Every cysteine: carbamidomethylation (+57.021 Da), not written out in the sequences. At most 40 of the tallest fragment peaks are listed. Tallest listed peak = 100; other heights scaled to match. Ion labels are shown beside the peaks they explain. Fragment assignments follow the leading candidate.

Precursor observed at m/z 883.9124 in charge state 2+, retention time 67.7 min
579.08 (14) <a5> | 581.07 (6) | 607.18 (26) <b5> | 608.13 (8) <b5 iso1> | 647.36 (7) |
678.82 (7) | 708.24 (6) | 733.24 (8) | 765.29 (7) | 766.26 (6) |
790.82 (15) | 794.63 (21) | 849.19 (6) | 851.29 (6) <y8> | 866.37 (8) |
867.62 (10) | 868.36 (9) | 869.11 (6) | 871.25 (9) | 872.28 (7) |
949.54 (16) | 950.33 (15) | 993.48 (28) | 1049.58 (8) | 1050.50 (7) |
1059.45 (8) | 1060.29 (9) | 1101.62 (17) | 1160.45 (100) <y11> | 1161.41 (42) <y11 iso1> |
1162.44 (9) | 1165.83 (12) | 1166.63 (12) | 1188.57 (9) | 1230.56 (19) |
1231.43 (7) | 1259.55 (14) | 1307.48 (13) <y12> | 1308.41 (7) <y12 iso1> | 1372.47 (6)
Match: MWAAFPPDVGGNVDYK, 40% or anything else, 60%

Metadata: enzyme=trypsin. How were the ions fragmented? By CID. Fragment masses are of low resolution, good to about 0.5 m/z.